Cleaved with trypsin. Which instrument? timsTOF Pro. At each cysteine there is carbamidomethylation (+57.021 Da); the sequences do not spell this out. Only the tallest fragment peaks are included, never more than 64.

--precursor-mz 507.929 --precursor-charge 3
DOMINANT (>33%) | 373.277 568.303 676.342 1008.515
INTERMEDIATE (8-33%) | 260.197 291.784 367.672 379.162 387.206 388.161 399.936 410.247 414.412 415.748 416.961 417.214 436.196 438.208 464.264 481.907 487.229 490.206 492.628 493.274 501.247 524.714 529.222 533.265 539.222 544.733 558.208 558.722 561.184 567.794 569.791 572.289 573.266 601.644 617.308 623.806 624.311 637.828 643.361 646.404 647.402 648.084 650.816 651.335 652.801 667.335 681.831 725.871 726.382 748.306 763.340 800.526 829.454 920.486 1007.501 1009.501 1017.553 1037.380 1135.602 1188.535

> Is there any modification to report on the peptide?
No, none.

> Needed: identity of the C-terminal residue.
Residue: lysine (K).

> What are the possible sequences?
AVSEKSCNCLLLK, probability 99%

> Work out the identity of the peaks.
260.197 y2; 373.277 y3; 387.206 internal CLL; 490.206 internal KSCN; 501.247 internal NCLL; 568.303 y9^2; 624.311 y10-NH3^2; 646.404 y5; 667.335 y11-H2O^2; 676.342 y11^2; 725.871 y12^2; 920.486 y7; 1007.501 y8; 1135.602 y9

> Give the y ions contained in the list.
y2, y3, y5, y7, y8, y9, y11 and y12.

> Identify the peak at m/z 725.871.
m/z 725.871 = y12^2; the last 12 residues (VSEKSCNCLLLK), charge 2+.